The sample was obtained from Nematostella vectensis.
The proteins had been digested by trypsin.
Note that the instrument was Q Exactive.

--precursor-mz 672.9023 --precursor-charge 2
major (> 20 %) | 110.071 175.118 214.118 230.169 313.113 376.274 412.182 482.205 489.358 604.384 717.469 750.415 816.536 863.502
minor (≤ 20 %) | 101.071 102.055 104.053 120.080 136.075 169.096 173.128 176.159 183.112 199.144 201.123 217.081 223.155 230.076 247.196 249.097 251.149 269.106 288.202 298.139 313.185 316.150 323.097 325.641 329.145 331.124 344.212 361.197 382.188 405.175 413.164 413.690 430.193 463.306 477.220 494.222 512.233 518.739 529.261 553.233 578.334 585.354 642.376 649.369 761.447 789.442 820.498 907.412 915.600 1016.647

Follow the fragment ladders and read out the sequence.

Precursor (2+) at m/z 672.9023: neutral mass 1343.790 Da.

y ladder as read from the C-terminus, with water plus a proton (19.018) as the base:
y1 376.274: +357.256 = K(+229.16)
y2 489.358: +113.084 = L/I
y3 604.384: +115.026 = D
y4 717.469: +113.085 = L/I
y5 816.536: +99.067 = V
y6 915.600: +99.064 = V
y7 1016.647: +101.047 = T
Gap from the last y ion to MH+: 328.15 = unidentified residues

b series, reading in from the N-terminus, initial value a proton (1.007):
b2 214.118: +213.111 = a gap that could be G + R, or N + V
b3 329.145: +115.027 = D
b4 430.193: +101.048 = T
b5 529.261: +99.068 = V

Result: (213.111 Da)DTVVLDLK(+229.16), incomplete where a mass is shown. Mass does not tell L from I, so L stands for either.

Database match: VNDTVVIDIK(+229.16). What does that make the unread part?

VN weighs 213.111, for the gap of 213.111.
Total: 1343.786 Da calculated, 1343.790 Da from the precursor.

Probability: 99%
Labelled peaks: 489.358 (y2); 376.274 (y1); 230.169 (cleaved tag); 412.182 (b4-18); 717.469 (y4); 604.384 (y3); 816.536 (y5); 214.118 (b2); 313.113 (int(NDT-18)); 430.193 (b4); 329.145 (b3); 529.261 (b5); 915.600 (y6); 298.139 (int(DTV-18)); 413.164 (b4-17); 331.124 (int(NDT)); 1016.647 (y7); 512.233 (b5-17); 316.150 (int(DTV))